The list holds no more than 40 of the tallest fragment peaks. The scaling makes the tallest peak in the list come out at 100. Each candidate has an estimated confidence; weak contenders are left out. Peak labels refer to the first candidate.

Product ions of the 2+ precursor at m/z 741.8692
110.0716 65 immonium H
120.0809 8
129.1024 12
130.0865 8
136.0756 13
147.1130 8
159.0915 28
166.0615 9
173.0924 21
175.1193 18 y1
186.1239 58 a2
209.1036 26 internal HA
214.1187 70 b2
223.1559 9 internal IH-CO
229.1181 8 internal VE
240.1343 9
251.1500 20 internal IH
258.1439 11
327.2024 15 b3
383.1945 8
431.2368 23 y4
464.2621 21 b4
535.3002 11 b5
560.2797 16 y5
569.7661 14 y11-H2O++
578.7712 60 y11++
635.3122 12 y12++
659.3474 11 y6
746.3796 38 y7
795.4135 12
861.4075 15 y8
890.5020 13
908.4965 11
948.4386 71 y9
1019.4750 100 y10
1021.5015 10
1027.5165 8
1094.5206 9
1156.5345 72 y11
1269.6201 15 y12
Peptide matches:
* NVIHASDSVEGAQR (0.99)
Formula: C60H99N21O23 | Error: +1.1 ppm | Intensity explained: 79% | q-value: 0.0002 | Source protein: Nucleoside diphosphate kinase, mitochondrial (NME4, O00746) | Position in protein: 148-161

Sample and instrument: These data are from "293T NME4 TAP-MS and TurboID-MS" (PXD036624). Species sampled: Homo sapiens. Experimental condition: strain: HEK293T; material: cells; treatment: bait: NME4. Proteins were cut into peptides with trypsin. Recorded with HCD fragmentation (instrument: Q Exactive HF).